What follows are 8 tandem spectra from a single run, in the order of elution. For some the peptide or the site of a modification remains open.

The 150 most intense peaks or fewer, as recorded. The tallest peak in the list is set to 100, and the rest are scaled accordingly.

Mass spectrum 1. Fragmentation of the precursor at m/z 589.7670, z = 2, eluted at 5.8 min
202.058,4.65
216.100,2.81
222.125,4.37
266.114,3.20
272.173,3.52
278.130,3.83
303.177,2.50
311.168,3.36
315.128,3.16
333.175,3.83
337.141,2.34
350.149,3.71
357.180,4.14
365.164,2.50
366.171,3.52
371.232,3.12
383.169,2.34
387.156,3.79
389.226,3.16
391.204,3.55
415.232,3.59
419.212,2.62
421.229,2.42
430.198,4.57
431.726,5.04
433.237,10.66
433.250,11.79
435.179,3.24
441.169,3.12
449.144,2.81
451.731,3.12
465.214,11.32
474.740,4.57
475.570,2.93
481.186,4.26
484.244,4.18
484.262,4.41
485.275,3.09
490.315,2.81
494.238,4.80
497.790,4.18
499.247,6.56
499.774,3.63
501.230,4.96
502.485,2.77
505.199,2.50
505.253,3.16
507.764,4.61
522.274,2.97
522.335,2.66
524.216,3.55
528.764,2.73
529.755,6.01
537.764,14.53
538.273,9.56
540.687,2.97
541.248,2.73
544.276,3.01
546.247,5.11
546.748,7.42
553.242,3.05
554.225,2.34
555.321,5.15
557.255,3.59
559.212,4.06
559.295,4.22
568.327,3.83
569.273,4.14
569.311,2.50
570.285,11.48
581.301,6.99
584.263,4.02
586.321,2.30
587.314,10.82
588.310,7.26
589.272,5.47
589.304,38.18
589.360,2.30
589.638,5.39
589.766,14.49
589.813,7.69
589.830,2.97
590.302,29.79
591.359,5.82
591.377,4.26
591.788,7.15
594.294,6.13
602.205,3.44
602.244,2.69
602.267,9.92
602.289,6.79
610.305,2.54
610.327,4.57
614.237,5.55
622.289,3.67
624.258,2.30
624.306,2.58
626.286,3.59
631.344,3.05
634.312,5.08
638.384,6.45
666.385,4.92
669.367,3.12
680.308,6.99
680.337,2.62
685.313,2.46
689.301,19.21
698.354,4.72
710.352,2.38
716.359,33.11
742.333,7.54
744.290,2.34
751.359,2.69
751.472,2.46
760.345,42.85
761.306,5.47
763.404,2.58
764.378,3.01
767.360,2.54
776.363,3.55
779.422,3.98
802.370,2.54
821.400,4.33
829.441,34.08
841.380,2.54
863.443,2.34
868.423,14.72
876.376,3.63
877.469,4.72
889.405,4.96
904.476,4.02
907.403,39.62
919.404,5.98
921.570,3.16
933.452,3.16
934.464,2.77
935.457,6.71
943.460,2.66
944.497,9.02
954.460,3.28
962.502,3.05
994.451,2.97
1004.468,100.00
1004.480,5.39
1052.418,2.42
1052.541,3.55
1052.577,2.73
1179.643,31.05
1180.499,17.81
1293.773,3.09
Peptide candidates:
* SSPFASHTGC[+57.0215]K	probable, 95%
Marked peaks: 1004.47 y9 | 760.35 y7 | 907.40 y8 | 689.30 y6 | 589.77 precursor++ | 465.21 y4 | 602.27 y5 | 742.33 y7-H2O | 546.25 y10++ | 889.41 y8-H2O | 584.26 y5-H2O

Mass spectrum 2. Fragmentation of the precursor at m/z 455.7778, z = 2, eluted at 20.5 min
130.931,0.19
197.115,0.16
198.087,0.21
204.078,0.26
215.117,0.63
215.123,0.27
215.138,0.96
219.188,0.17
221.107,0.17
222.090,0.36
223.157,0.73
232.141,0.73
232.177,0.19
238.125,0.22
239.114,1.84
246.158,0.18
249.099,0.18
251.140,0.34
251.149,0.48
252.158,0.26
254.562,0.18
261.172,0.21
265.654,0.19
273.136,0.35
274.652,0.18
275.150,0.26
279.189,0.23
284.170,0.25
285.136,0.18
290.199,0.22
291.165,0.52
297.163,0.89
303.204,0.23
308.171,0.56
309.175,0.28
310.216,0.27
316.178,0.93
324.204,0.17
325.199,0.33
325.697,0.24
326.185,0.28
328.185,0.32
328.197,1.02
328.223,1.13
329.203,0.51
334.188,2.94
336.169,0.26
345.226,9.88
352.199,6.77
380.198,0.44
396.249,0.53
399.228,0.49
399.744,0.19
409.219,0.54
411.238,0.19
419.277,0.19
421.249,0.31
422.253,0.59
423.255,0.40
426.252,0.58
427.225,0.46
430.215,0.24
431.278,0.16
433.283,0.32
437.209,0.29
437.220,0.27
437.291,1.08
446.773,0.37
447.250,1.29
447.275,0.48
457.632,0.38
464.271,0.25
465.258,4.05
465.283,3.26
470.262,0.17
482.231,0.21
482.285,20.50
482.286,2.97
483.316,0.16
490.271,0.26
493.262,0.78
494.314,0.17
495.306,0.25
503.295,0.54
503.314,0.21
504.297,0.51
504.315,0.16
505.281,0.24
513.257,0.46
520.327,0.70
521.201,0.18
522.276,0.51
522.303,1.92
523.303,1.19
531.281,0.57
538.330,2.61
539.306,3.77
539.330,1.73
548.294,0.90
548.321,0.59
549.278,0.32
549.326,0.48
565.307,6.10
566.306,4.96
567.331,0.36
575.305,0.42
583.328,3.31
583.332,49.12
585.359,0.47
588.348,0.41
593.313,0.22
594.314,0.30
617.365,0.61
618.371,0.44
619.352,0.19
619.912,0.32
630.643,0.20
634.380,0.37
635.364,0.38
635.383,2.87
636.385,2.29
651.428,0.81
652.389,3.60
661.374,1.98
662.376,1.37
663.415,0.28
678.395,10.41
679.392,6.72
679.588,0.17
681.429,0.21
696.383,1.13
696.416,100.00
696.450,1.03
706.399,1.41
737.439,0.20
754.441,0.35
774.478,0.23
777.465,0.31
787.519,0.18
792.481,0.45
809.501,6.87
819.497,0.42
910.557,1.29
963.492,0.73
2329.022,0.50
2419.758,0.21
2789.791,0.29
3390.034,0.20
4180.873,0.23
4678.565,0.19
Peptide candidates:
* TILTHLGR	probable, 95%
Marked peaks: 696.42 y6 | 583.33 y5 | 482.29 y4 | 345.23 y3 | 809.50 y7 | 352.20 int(LTH) | 465.26 y4-NH3 | 465.28 int(ILTH) | 334.19 int(LTH-H2O) | 239.11 int(TH) | 328.22 b3 | 328.20 y3-NH3 | 215.14 b2 | 223.16 int(HL-CO) | 232.14 y2 | 215.12 y2-NH3 | 548.32 b5-H2O | 308.17 int(HLG) | 409.22 int(THLG) | 396.25 y7-H2O++ | 329.20 y3-NH3 M+1 | 251.15 int(HL) | 792.48 y7-NH3 | 446.77 precursor-H2O++ | 310.22 b3-H2O | 464.27 y4-H2O

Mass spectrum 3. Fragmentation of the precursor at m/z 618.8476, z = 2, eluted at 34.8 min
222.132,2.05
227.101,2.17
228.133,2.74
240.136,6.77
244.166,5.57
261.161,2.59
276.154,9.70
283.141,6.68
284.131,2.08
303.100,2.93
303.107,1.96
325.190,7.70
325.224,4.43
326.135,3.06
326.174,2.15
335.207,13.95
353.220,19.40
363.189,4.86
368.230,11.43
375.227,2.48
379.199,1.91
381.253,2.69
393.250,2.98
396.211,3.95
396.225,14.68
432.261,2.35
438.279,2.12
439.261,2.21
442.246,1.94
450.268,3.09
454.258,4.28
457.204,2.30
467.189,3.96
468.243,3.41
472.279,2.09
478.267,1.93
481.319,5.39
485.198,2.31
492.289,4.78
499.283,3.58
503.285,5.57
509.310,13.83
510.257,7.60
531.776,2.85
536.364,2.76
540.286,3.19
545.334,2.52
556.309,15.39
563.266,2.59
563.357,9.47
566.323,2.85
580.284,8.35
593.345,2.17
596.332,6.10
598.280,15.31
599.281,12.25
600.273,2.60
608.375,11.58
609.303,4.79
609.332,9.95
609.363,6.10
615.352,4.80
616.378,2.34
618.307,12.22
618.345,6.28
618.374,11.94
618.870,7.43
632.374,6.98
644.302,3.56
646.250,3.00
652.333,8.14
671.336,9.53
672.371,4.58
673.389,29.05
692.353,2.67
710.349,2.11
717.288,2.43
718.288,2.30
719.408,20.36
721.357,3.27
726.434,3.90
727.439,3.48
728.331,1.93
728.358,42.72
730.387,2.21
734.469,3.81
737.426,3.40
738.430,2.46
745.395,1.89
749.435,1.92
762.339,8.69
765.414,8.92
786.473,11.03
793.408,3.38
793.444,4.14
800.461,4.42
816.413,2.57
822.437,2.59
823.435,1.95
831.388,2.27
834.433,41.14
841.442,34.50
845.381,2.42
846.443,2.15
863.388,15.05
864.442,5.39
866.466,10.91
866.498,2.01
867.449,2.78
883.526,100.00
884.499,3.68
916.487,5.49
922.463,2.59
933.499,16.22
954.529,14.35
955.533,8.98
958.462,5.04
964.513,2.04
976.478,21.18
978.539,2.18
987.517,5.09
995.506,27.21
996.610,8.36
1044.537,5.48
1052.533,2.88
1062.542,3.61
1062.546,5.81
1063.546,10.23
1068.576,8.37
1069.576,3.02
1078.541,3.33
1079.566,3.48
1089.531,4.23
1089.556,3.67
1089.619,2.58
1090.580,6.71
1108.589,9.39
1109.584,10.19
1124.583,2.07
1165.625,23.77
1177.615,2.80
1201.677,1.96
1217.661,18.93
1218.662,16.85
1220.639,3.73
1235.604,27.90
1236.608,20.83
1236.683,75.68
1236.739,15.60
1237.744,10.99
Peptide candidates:
* KLETLAAFSEK	probable, 90%
Marked peaks: 1236.68 precursor | 995.51 y9 | 353.22 b3-H2O | 866.47 y8 | 1109.58 y10 M+1 | 276.15 y2 | 1108.59 y10 | 765.41 y7 | 652.33 y6 | 510.26 y4 | 1090.58 b10 | 363.19 y3 | 472.28 b4

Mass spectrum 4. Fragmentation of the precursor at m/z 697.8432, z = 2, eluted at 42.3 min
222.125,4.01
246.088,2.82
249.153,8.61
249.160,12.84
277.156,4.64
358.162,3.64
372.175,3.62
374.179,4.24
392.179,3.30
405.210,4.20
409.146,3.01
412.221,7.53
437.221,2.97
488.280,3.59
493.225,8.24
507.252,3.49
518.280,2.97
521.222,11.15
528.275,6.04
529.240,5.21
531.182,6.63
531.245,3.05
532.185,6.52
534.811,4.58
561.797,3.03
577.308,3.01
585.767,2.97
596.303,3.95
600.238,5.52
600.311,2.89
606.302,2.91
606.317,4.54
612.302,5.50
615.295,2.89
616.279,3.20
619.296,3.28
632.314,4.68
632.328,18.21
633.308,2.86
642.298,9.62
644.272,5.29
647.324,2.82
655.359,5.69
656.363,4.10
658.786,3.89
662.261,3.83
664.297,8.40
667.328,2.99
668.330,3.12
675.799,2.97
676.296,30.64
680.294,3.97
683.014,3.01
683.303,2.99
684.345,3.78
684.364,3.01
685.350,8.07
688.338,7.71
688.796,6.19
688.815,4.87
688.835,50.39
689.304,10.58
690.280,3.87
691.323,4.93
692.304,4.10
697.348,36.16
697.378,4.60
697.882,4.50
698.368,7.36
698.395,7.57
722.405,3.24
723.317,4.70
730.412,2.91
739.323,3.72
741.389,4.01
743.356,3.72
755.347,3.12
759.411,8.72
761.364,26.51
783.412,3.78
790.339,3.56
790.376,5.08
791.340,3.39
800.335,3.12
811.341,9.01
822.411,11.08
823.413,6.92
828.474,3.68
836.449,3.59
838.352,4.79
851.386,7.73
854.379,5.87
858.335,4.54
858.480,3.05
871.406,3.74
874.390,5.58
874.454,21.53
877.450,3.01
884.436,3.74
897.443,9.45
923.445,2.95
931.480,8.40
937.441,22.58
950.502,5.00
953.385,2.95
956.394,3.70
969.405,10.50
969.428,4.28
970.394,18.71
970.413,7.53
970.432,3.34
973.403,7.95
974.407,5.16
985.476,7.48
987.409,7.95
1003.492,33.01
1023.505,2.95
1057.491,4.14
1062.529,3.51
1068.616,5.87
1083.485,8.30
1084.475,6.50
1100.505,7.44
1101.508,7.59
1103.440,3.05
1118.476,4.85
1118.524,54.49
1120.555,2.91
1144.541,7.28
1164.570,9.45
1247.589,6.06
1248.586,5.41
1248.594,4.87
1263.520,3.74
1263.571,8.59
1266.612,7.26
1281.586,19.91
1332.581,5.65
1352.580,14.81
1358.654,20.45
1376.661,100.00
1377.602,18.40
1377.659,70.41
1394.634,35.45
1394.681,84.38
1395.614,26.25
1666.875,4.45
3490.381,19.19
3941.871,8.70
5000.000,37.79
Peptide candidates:
* IYDEIENEEIK	confident, 98%
Marked peaks: 1118.52 y9 | 688.84 precursor-H2O++ | 1003.49 y8 | 761.36 y6 | 874.45 y7 | 1281.59 y10 | 632.33 y5 | 249.16 a2 | 521.22 b4 | 1263.57 y10-H2O | 1101.51 y9-NH3 | 985.48 y8-H2O | 1100.51 y9-H2O | 277.16 b2 | 743.36 y6-H2O | 358.16 int(DEI) | 372.18 int(EIE) | 392.18 b3 | 518.28 y4 | 615.30 y5-NH3

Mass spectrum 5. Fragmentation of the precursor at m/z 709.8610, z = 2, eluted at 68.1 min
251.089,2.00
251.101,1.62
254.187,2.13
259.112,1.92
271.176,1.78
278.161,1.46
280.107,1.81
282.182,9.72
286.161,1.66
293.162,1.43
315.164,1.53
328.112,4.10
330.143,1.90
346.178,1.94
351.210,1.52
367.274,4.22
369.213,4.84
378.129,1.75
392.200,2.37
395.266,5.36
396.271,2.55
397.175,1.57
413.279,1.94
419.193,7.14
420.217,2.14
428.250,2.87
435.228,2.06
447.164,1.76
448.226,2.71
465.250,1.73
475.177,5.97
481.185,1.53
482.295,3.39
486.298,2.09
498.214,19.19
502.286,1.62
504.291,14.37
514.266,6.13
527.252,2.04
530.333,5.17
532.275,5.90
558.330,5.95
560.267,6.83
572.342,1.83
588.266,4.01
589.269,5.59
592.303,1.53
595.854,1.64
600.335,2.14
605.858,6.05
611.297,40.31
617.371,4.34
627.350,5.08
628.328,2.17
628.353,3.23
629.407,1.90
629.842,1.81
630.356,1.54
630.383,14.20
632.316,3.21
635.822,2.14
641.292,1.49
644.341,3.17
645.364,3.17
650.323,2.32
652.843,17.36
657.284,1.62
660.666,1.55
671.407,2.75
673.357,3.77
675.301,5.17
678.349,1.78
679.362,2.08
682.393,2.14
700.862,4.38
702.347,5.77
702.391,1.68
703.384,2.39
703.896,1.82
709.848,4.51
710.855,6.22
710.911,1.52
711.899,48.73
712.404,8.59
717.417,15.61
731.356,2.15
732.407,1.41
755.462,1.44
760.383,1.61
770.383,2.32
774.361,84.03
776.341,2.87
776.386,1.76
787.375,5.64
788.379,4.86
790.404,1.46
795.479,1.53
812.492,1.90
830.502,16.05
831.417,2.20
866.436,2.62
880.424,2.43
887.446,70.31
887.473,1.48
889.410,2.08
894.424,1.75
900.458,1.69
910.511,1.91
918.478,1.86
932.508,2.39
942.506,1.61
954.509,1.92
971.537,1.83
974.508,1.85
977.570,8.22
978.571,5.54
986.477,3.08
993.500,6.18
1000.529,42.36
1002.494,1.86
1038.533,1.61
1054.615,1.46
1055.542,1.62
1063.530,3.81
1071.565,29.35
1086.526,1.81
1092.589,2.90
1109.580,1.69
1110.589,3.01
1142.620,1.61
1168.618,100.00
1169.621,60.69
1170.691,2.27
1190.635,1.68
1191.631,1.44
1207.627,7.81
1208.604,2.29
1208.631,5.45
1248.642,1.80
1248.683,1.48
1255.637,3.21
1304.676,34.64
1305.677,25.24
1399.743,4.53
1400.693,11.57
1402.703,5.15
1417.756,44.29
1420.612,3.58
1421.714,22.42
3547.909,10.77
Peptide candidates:
* YSPAITPGGVGPM[+15.9949]R	probable, 90%
Marked peaks: 1168.62 y12 | 887.45 y9 | 1169.62 y12 M+1 | 1000.53 b11 | 1071.57 y11 | 282.18 int(PAI) | 419.19 b4 | 514.27 b5-H2O | 532.28 b5 | 369.21 int(SPAI) | 700.86 precursor-H2O++ | 632.32 y6 | 1255.64 y13 | 628.33 y13++ | 330.14 b3-H2O | 251.10 b2

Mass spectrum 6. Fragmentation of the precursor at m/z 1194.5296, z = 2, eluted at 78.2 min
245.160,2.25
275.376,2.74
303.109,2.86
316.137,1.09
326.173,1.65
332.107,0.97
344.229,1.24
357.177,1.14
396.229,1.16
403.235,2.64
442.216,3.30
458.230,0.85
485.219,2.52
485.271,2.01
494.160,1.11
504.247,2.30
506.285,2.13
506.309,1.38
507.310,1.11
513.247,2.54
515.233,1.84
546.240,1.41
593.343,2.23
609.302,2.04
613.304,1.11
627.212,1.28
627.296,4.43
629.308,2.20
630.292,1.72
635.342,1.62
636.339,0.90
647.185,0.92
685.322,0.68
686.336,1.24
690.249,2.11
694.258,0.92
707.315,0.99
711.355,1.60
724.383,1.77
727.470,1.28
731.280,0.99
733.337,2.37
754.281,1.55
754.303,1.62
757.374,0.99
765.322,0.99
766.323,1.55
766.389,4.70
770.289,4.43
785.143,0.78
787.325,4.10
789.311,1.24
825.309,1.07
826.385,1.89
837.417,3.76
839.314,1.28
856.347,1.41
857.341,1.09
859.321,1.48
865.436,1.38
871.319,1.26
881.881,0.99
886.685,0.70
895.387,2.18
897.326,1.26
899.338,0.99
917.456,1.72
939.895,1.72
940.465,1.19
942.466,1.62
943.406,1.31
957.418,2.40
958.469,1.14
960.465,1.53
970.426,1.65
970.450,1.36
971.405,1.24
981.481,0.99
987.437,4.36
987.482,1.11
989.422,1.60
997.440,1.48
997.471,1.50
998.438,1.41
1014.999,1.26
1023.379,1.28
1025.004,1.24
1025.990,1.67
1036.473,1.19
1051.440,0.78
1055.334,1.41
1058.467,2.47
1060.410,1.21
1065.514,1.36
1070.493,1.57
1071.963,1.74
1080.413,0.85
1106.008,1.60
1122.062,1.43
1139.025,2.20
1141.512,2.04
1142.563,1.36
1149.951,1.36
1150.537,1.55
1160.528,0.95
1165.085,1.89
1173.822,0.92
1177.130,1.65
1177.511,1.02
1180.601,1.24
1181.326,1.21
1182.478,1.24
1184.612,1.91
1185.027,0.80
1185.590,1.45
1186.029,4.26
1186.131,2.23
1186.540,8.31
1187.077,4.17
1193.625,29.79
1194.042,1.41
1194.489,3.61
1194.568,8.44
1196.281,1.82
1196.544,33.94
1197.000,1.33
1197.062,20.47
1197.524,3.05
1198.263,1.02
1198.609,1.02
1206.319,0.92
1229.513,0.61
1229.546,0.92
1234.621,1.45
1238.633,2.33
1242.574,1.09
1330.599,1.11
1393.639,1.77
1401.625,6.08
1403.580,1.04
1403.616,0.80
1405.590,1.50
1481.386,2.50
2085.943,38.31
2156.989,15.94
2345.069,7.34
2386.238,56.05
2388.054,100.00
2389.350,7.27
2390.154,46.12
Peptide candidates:
* C[+57.0215]AAPINC[+57.0215]SLATTMC[+57.0215]AMEYVPK	probable, 95%
Marked peaks: 2388.05 precursor | 2085.94 y18 | 2156.99 y19 | 1186.54 precursor-NH3++ M+1 | 1401.63 y12 | 766.39 y6 | 627.30 b6 | 770.29 b7-NH3 | 987.44 b9 | 1186.03 precursor-NH3++ | 787.33 b7 | 837.42 y7 | 303.11 b3 | 513.25 b5 | 485.22 int(PINC[+57.0215]) | 1058.47 b10 | 1141.51 b11-H2O | 970.43 b9-NH3 | 635.34 y5 | 1106.01 y20-NH3++ | 1070.49 y19-NH3++ | 997.44 y8 | 856.35 b8-H2O | 998.44 y8 M+1 | 1330.60 y11 | 1242.57 b12-H2O | 1229.55 y10

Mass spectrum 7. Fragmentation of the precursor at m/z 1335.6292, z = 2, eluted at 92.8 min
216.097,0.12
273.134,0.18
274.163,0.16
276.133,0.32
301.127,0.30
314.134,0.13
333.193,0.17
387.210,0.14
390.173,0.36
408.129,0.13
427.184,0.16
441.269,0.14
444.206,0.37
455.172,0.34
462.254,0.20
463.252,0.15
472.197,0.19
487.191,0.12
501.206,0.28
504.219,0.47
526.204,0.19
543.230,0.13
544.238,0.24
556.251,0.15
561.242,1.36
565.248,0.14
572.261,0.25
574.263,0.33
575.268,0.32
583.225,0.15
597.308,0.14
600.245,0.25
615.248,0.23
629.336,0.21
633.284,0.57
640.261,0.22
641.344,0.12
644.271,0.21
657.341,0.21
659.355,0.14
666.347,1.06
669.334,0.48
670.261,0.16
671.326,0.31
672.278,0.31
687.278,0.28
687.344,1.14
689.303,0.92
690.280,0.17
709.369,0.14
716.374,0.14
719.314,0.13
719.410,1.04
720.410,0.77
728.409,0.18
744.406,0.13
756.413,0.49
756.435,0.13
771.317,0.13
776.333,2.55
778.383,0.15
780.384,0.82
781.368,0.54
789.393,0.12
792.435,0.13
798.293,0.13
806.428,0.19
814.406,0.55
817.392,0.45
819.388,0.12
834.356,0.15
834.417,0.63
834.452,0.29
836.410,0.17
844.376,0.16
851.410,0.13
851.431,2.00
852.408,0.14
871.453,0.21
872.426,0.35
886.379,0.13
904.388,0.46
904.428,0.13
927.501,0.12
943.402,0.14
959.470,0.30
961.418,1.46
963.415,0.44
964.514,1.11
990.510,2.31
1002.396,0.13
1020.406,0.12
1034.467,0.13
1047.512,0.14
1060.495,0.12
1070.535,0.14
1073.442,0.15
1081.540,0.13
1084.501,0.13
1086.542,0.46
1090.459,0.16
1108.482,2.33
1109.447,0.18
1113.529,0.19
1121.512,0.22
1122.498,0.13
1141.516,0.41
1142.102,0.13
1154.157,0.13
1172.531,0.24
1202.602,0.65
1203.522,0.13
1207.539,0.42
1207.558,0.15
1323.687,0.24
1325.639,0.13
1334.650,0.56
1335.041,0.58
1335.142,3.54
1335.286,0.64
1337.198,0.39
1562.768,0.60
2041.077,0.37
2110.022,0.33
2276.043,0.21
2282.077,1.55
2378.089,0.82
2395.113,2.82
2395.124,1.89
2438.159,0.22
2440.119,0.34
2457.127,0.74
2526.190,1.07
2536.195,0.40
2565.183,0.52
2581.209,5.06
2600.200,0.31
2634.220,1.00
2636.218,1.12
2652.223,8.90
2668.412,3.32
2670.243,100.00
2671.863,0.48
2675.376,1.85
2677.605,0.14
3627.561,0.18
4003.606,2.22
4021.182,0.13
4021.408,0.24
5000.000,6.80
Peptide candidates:
* VLITDDVDSQC[+57.0215]VDM[+15.9949]LVANGFSVEK	possible, 60%
* something else	possible, 40%
Marked peaks: 2395.11 b22 | 851.43 y8 | 666.35 y6 | 2378.09 b22-NH3 | 780.38 y7 | 756.41 b7 | 1086.54 b10 | 2440.12 y22-H2O | 871.45 b8 | 657.34 b6 | 462.25 y4 | 1122.50 y20++ | 1325.64 y12

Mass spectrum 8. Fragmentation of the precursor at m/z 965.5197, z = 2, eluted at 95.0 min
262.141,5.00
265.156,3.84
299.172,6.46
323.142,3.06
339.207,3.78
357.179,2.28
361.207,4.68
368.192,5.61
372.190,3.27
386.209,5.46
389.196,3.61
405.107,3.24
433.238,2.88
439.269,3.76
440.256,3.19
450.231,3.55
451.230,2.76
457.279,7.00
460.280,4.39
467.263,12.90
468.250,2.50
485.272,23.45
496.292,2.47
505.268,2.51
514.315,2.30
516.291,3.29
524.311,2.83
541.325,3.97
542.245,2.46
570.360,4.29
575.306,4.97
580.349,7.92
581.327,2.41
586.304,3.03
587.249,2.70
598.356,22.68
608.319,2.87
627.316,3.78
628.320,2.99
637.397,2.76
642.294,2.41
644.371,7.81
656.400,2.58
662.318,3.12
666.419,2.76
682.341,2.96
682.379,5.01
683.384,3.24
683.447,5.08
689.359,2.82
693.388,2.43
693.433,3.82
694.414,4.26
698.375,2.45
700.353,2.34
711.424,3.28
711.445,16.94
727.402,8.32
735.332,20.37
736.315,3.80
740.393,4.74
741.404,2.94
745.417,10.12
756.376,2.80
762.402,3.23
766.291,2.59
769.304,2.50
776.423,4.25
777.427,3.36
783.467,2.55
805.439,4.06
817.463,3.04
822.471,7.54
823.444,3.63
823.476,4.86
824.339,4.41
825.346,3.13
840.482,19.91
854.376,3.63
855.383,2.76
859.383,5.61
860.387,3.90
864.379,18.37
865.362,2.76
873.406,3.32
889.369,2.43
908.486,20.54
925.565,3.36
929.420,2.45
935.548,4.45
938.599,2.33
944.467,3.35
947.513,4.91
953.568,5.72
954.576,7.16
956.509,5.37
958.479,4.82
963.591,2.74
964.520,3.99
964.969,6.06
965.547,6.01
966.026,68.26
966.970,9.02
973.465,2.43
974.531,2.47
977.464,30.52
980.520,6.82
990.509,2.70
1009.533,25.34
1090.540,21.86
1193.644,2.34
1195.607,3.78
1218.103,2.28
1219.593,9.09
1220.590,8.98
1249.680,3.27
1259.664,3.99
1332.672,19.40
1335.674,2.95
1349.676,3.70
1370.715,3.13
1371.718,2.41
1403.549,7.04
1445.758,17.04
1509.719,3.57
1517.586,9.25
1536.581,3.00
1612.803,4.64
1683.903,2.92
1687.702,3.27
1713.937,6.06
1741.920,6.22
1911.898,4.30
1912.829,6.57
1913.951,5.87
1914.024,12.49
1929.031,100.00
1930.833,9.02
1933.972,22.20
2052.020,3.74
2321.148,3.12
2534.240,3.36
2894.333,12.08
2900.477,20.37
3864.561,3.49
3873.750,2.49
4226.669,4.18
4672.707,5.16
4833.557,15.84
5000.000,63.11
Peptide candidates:
* [-17.0265]-QFLILIEDDKHSLTM[+15.9949]K	possible, 40%
* something else	possible, 60%
Marked peaks: 485.27 b4 | 598.36 b5 | 1090.54 y9 | 840.48 b7 | 1332.67 y11 | 1445.76 y12 | 711.45 b6 | 467.26 b4-H2O | 580.35 b5-H2O | 822.47 b7-H2O | 457.28 a4 | 956.51 precursor-H2O++ | 683.45 a6 | 823.48 b7-H2O M+1 | 958.48 y8-NH3 | 570.36 a5 | 694.41 b6-NH3 | 693.43 b6-H2O | 823.44 b7-NH3 | 372.19 b3 | 1335.67 b11 | 468.25 b4-NH3 | 581.33 b5-NH3

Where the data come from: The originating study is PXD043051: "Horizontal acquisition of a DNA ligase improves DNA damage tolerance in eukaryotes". Species sampled: Adineta vaga. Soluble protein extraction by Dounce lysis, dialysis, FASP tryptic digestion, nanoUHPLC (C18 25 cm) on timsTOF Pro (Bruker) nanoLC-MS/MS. Experimental condition: material: whole animal soluble protein extract. Enzymatic digestion was performed using trypsin. Measured on timsTOF Pro.